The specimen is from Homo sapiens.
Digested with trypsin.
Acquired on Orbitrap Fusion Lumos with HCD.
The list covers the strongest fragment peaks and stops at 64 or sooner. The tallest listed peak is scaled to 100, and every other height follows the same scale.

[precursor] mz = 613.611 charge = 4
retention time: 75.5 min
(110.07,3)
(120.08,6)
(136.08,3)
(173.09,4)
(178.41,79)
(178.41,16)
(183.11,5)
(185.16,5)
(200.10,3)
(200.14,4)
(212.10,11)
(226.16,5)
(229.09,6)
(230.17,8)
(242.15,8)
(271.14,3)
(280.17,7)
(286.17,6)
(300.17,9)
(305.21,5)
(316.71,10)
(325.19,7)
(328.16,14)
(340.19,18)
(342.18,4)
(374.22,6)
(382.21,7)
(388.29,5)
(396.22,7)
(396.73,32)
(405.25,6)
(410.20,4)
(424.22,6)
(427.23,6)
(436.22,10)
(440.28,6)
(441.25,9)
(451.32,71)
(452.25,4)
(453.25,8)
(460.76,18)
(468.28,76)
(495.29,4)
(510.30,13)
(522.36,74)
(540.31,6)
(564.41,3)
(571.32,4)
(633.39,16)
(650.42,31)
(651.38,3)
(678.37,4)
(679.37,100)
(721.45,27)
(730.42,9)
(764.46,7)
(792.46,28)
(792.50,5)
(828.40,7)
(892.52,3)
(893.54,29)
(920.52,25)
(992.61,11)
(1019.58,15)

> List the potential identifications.
(+304.21)-YPNLQVIGGNVVTAAQAK(+304.21)
ID confidence: very high, 99%

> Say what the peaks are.
mz,ion
451.32,y1
226.16,y1++
522.36,y2
650.42,y3
721.45,y4
893.54,y6
992.61,y7
468.28,b1
679.37,b3
792.46,b4
920.52,b5
1019.58,b6
633.39,y3-NH3
440.28,a1
651.38,a3
764.46,a4
892.52,a5
173.09,int(TA)
200.10,int(AQ)
212.10,int(PN)
229.09,int(GGN)
242.15,int(LQ)
271.14,int(GNV)
325.19,int(PNL)
328.16,int(GGNV)
342.18,int(IGGN)
453.25,int(PNLQ)
136.08,Y immonium
305.21,whole tag

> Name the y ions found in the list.
y1, y2, y3, y4, y6 and y7.

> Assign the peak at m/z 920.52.
Identity of m/z 920.52: b5 - the first 5 residues (YPNLQ), charge 1+.

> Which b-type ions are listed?
b1, b3, b4, b5 and b6.

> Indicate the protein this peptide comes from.
Inosine-5'-monophosphate dehydrogenase 2 (IMPDH2, P12268), residues 294 to 311.